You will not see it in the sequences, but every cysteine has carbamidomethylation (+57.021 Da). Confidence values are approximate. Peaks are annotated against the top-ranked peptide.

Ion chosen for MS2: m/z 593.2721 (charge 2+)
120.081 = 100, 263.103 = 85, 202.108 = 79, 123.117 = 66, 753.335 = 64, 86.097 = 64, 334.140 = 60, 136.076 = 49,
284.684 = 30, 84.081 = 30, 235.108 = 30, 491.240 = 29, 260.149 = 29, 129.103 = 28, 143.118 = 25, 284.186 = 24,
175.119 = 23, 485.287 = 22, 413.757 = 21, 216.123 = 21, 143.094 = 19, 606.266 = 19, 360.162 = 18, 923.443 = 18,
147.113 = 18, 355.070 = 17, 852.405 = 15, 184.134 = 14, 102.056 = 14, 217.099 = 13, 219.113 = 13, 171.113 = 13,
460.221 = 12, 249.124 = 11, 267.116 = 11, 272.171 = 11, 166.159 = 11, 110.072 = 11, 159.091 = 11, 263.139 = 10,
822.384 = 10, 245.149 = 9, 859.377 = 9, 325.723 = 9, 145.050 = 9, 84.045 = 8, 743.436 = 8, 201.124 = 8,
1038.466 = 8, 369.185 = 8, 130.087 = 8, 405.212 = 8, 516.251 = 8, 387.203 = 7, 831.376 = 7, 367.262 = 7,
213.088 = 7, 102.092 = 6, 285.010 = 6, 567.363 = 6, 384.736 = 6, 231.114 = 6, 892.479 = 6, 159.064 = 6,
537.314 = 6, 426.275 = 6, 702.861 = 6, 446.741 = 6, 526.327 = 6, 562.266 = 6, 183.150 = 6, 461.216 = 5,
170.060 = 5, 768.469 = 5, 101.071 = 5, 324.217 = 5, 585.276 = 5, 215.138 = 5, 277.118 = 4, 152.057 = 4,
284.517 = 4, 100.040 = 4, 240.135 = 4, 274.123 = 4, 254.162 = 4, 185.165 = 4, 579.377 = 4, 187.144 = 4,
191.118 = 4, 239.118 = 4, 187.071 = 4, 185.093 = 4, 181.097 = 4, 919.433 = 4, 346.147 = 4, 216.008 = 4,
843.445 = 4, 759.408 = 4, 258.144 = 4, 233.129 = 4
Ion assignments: y1 +R = 175.119, y4 +MNA = 491.240, y5 +D = 606.266, y6 +F = 753.335, y7 +V = 852.405, y8 +A = 923.443, y9 +D = 1038.466, b2 +FD = 263.103, b3 +A = 334.140, b5-H2O = 562.266, a2 = 235.108, F immonium = 120.081
What it could be:
1. FDAVFDMNAR: 0.99
Theoretical neutral mass: 1184.5284 Da
Mass error: +1.0 ppm
Intensity explained: 30%
Cleavages seen: 7 of 9
Source protein: 38 kDa ribosome-associated protein (38, D8LDG3)
Protein positions: 127-136
Observed mass: 1184.530 Da
Order not shown by the fragments: M7-A9

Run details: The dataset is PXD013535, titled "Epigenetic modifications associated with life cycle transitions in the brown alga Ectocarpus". Biological source: Ectocarpus siliculosus. Conditions of this sample: strain: Ec32; material: histones from isolated nuclei; extract: acid-extracted histones, SDS-PAGE gel band, protease digest. The digesting enzyme was trypsin. Note that the data were acquired on Q Exactive HF-X with HCD fragmentation.